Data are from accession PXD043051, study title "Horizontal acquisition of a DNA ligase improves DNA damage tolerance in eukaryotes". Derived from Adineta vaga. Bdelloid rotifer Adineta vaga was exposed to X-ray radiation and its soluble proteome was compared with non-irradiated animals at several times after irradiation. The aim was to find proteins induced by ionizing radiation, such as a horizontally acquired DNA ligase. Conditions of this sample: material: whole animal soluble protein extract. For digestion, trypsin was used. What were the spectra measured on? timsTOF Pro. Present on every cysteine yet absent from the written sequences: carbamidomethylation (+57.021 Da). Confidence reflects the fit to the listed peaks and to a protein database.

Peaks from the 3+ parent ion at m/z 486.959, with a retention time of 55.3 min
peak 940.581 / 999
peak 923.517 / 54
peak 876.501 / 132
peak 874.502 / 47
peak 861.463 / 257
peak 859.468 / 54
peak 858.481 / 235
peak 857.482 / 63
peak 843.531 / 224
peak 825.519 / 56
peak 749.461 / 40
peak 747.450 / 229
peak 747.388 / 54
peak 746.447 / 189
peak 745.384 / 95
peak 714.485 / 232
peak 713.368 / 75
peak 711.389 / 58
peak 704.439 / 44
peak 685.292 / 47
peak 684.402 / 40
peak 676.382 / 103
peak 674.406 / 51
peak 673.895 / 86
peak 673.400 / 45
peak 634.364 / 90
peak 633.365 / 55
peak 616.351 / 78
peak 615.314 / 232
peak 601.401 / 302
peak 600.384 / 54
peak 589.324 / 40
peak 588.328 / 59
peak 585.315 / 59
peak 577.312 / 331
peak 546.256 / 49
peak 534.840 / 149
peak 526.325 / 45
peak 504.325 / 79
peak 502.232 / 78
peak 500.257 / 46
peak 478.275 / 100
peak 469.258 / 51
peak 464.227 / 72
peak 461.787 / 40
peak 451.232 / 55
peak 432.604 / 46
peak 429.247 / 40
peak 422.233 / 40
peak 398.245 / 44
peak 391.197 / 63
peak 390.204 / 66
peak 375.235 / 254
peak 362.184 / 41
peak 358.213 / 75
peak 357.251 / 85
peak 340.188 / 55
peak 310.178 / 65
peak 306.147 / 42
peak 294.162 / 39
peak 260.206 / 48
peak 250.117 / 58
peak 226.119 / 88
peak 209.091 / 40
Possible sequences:
* LYNKPELLISLR (prob. 99%)
Share of listed intensity explained: 45%
Observed mass: 1457.855 Da
Peak assignments:
375.235  y3
601.401  y5
714.485  y6
843.531  y7
940.581  y8
534.840  y9++
673.400  y11++
391.197  b3
616.351  b5
745.384  b6
858.481  b7
358.213  y3-NH3
825.519  y7-H2O
461.787  y8-H2O++
526.325  y9-NH3++
634.364  b11-NH3++
340.188  internal-PEL